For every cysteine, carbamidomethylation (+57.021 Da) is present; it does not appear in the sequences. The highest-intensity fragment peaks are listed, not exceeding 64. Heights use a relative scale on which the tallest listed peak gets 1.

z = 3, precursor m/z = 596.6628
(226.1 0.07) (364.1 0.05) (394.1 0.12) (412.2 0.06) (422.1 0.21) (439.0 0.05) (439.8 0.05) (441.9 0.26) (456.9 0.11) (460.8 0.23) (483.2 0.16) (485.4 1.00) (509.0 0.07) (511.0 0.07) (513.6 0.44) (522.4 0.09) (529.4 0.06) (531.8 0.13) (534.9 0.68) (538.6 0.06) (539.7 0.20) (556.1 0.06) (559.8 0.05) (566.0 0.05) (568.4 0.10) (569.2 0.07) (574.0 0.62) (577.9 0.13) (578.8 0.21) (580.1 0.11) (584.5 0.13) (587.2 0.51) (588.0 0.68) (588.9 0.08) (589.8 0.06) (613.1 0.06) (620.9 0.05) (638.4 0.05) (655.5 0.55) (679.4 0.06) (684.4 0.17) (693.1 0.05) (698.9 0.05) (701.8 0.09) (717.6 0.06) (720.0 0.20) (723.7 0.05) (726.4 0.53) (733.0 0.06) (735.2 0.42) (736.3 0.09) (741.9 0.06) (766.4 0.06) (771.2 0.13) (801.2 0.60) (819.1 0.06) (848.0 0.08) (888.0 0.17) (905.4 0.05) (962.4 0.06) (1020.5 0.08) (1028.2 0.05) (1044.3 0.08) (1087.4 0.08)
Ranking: {"EGYELQVSRPEVIIR": "99%"}
Elemental formula: C79H130N22O25 | Calculated monoisotopic mass: 1786.9577 Da | Explained intensity: 36% | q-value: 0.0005 | From protein: Large ribosomal subunit assembly factor BipA (bipA, A0A2T5IRC9) | Protein positions: 380-394 | Organism: Trichococcus patagoniensis | Observed mass: 1786.967 Da
Ion assignments:
  726.4 y6
  441.9 y7^2
  485.4 y8^2
  655.5 y11^2
  720.0 y12^2
  801.2 y13^2
  531.8 b9^2
  580.1 b10^2
  534.9 y9^2 or y13^3

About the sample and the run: The sample analysed here came from Trichococcus patagoniensis. The sample: strain: DSM 18806T; material: cells; treatment: growth at 30 °C; extract: French press lysate, in-gel tryptic digest; fraction: gel slice a. Digested with trypsin. Fragmentation by CID; spectra measured on LTQ Orbitrap. Expect fragment mass errors of up to 0.5 m/z.